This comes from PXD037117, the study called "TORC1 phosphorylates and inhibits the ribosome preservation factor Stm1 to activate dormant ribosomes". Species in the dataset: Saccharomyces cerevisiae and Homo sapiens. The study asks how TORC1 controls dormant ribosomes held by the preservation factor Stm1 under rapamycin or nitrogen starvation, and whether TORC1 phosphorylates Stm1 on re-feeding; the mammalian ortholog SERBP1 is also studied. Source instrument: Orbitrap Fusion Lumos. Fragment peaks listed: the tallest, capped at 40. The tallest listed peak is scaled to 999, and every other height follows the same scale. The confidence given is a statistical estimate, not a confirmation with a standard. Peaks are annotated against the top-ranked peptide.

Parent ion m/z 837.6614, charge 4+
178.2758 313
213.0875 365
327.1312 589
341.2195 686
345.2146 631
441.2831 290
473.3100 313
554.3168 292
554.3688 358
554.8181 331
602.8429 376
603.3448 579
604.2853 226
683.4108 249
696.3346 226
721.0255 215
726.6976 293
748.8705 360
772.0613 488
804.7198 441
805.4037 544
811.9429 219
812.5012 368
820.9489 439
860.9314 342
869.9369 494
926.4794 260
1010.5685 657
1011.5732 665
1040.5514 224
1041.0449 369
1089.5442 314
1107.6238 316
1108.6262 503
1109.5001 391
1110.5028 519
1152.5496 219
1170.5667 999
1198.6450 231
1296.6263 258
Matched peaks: none made
Leading candidate: not identified